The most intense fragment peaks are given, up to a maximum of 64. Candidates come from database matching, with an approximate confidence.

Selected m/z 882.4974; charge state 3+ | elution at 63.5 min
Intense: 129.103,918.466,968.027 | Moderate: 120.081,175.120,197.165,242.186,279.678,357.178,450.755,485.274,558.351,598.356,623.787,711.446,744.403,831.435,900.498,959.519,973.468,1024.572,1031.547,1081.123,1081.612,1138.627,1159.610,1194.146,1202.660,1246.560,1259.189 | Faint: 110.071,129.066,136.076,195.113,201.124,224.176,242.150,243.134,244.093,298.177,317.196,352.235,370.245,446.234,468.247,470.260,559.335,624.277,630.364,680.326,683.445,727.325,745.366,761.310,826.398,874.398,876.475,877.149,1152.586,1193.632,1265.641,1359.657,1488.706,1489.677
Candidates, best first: {"KLQDLLPSIINQLGPDNLDNLRR": 0.90}
Modified residues: none; Chemical formula: C115H197N35O36; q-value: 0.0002; Precursor neutral mass: 2644.470 Da
Assignments: y_17++ = 968.027, y_1+ = 175.120, y_18++ = 1024.572, y_21++ = 1202.660, y_20++ = 1138.627, y_19++ = 1081.123, y_22++ = 1259.189, internal LQD = 357.178, y_4+ = 558.351, y_21-NH3++ = 1194.146, y_4++ = 279.678, b_6+ = 711.446, y_7++ = 450.755, y_7+ = 900.498, y_17-NH3++ = 959.519, b_4+ = 485.274, b_2+ = 242.186, b_5+ = 598.356, internal QD = 244.093, y_10-NH3+ = 1152.586, internal LQDL = 470.260, b_3-H2O+ = 352.235, internal LQ = 242.150, b_3+ = 370.245, internal SI = 201.124, b_2-H2O+ = 224.176, y_21-H2O++ = 1193.632, a_6+ = 683.445, internal LPS = 298.177, y_11-NH3+ = 1265.641, b_4-NH3+ = 468.247

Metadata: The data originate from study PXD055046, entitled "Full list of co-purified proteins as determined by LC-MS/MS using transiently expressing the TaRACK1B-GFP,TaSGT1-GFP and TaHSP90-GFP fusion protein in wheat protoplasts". The sample was taken from Triticum aestivum. Sample conditions: material: protoplasts; genotype: transient expression of TaSGT1-GFP; treatment: bait TaSGT1-GFP; time: 16 h after transfection; extract: immunoprecipitation eluate. Enzyme: trypsin. The fragments were produced by HCD.